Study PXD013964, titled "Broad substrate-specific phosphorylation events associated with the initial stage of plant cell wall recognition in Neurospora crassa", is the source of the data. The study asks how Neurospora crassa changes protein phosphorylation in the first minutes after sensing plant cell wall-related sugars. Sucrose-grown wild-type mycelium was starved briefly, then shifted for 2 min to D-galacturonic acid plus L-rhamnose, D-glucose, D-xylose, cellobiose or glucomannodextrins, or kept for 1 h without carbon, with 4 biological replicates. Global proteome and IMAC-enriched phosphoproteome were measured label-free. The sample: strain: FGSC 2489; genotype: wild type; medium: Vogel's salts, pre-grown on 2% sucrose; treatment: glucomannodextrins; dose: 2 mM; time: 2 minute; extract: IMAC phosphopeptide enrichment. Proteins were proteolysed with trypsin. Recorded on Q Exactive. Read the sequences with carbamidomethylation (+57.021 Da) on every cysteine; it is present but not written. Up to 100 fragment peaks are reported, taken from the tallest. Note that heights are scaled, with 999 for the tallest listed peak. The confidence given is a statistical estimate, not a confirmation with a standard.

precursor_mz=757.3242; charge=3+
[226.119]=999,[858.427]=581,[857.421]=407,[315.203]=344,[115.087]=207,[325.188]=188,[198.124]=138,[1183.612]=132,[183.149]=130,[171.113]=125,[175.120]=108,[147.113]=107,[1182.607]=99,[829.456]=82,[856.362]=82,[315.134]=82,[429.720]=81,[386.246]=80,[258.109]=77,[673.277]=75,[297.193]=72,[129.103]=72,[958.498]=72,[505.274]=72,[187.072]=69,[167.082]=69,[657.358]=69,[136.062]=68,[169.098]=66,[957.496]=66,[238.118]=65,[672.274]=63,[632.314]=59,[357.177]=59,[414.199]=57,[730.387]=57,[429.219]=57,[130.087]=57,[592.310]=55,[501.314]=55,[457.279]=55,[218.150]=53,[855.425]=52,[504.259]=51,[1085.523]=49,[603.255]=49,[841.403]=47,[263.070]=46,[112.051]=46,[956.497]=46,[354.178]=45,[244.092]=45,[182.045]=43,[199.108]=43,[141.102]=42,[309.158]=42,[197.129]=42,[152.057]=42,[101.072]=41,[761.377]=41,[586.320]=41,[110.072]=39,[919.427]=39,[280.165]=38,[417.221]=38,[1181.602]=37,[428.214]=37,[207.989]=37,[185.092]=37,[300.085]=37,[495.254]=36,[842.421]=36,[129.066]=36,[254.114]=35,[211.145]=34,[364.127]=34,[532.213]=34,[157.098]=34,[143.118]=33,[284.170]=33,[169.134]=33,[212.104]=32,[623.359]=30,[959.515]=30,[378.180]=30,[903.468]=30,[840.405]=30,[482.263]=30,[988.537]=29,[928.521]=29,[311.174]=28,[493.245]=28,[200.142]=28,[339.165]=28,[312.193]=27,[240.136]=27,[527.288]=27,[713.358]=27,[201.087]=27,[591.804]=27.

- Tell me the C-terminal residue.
  K (lysine).

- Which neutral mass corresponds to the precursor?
  2268.951 Da, found by subtracting 1.00728 from the m/z and multiplying the difference by 3.

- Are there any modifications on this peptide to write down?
  Yes, the following: phosphorylation on S12 and oxidation on M16.

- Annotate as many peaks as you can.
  {"129.103": "y1-H2O", "130.087": "y1-NH3", "143.118": "a2", "147.113": "y1", "171.113": "b2", "218.150": "y2", "297.193": "y3-H2O", "315.203": "y3", "339.165": "b4-H2O", "357.177": "b4", "428.214": "b5", "457.279": "y5", "527.288": "b6", "586.320": "y6", "657.358": "y7", "855.425": "b10", "919.427": "y9"}

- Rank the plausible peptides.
  IGADAVGEAADS(ph)DVDM(ox)AEAAPAK
Reliability: 0.99